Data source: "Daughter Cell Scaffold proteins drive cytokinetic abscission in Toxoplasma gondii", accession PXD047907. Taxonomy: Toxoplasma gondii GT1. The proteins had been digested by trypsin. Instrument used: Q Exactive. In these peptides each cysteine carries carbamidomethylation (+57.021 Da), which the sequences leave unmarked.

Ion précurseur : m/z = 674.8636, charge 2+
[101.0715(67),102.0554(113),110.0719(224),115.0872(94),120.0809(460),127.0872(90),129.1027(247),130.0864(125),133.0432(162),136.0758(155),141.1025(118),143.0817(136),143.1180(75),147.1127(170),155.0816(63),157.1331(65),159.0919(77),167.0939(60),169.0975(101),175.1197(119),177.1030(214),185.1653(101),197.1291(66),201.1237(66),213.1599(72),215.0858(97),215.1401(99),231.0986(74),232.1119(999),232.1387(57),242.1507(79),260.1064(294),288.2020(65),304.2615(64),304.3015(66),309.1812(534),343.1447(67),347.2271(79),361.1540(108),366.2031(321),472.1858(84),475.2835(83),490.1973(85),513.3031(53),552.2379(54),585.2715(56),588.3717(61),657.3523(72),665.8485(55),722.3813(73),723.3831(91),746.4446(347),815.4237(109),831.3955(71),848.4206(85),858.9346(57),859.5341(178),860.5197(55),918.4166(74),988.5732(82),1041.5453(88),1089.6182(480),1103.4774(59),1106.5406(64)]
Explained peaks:
101.07,imm(Q)
102.06,imm(E)
129.10,y1-H2O
130.09,y1-NH3
133.04,a1
147.11,y1
201.12,int(VT)
231.10,int(TE)
232.11,a2
242.15,int(LQ)
260.11,b2
343.14,b3-H2O
347.23,y3
361.15,b3
472.19,b4-H2O
475.28,y4
490.20,b4
585.27,b5-H2O
588.37,y5
665.85,precursor-H2O^2
746.44,y7
859.53,y8
988.57,y9
1089.62,y10
Interpretation: CVTEIASLQLSK
Est. probability: 0.99
Mods: only the fixed ones | Elemental formula: C57H101N15O20S | Matched intensity: 48% | Bonds covered: 8 of 11 | Protein: Putative exportin 1 (TGGT1_249530, S7V0R9) | Residues: 270-281 | Species: Toxoplasma gondii | Neutral mass: 1347.713 Da | Residues whose order the peaks leave open: C1-V2, A6-S7, L10-S11